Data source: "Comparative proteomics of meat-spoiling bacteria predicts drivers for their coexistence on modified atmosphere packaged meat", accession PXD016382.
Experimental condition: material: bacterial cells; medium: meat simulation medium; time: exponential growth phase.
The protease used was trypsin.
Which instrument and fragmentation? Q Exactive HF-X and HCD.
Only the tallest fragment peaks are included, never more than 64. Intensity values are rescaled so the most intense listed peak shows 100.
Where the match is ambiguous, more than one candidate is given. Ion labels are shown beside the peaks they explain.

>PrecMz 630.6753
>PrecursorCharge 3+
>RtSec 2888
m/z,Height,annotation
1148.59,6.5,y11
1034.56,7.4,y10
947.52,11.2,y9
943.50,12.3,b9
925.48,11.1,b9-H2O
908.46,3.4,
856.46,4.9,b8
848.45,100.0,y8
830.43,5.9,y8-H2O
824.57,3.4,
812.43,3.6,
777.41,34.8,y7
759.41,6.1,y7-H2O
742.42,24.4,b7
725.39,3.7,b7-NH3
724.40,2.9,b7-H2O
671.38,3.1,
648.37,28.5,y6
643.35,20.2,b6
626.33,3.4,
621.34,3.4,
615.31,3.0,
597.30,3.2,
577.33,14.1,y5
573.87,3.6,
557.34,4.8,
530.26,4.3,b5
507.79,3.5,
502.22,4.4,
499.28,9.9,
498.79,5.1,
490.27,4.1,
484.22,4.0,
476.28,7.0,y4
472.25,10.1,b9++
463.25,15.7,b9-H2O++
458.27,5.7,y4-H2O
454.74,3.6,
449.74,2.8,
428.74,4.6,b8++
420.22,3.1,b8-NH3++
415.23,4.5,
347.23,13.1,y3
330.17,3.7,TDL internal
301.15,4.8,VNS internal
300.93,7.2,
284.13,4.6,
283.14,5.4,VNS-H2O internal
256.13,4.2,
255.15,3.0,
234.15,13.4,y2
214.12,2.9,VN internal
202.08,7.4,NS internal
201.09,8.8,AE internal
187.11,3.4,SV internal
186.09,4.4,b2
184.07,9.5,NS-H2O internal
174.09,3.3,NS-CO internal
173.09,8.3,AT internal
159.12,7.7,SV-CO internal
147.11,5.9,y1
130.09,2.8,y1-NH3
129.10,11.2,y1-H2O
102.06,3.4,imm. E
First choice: ANKTDLVNSVAEATELSK - firm
Calculated mass: 1888.9742 Da; Explained intensity: 83%; Bond coverage: 14 of 17; Species: Brochothrix thermosphacta; Precursor neutral mass: 1889.004 Da